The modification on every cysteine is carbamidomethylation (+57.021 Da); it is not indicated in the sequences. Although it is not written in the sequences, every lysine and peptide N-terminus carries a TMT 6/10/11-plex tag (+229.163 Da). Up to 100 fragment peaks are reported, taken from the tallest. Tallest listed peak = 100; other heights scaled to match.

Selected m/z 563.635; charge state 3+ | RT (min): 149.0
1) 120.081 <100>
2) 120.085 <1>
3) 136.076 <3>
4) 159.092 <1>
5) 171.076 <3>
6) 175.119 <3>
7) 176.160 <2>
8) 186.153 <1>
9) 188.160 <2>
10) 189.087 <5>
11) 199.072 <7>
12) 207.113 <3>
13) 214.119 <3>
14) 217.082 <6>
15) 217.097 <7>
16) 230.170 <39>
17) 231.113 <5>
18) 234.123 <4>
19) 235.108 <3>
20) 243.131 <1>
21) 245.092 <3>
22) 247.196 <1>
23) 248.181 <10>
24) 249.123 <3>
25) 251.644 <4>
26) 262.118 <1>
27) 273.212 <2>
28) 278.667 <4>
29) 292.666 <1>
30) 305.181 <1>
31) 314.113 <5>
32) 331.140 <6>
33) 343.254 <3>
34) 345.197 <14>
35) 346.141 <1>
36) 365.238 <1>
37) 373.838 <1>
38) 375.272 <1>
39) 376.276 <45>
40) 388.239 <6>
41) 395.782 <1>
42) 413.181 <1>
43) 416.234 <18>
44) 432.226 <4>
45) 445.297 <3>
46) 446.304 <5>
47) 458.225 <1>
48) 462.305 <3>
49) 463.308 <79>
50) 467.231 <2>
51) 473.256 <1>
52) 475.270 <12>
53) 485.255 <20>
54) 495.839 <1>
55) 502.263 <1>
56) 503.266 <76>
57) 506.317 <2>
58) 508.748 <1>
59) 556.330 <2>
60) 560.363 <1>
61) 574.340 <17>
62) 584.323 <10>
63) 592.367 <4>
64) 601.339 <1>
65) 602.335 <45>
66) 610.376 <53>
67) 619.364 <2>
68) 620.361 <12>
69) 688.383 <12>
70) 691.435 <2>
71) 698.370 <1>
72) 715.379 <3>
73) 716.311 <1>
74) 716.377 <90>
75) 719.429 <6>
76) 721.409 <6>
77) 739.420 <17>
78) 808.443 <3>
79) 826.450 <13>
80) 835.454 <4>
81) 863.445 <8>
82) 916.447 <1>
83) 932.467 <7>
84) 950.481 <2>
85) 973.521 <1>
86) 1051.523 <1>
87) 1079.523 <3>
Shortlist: {"DASVNFSEFSK": "firm"}
Share of listed intensity explained: 85%; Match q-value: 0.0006; Termini: one end was not made by the enzyme; Order taken from the database: none
Fragment assignments: 376.276 y1 | 463.308 y2 | 610.376 y3 | 739.420 y4 | 826.450 y5 | 973.521 y6 | 345.197 b1 | 416.234 b2 | 503.266 b3 | 602.335 b4 | 716.377 b5 | 863.445 b6 | 950.481 b7 | 1079.523 b8 | 445.297 y2-H2O | 592.367 y3-H2O | 721.409 y4-H2O | 808.443 y5-H2O | 485.255 b3-H2O | 584.323 b4-H2O | 698.370 b5-H2O | 932.467 b7-H2O | 388.239 a2 | 475.270 a3 | 574.340 a4 | 688.383 a5 | 835.454 a6 | 1051.523 a8 | 189.087 internal-SE-CO | 199.072 internal-SE-H2O | 207.113 internal-FS-CO | 214.119 internal-VN | 217.082 internal-SE | 217.097 internal-FS-H2O | 234.123 internal-NF-CO | 235.108 internal-FS | 262.118 internal-NF | 120.081 imm. F | 230.170 intact tag

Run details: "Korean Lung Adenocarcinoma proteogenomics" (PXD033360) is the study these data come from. The sample was obtained from Homo sapiens. Proteins were subjected to digestion with trypsin. Spectra were acquired by HCD fragmentation; the instrument was Q Exactive.